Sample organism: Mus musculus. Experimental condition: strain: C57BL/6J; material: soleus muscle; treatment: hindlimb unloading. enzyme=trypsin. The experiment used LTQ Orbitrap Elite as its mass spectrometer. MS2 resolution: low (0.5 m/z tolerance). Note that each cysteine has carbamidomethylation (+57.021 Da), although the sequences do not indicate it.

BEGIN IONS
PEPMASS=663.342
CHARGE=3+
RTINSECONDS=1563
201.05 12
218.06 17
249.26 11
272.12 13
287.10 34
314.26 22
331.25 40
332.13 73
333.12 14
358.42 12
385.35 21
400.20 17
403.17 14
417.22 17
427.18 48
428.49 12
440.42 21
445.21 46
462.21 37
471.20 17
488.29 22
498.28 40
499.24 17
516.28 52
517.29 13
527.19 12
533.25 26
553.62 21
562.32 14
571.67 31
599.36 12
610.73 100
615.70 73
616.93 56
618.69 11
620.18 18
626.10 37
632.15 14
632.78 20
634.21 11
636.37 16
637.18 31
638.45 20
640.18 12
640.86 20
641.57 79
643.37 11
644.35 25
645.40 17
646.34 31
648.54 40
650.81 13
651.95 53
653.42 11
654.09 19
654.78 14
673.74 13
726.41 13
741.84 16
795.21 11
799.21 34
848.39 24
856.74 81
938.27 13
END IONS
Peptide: not identified
Measured neutral mass: 1987.004 Da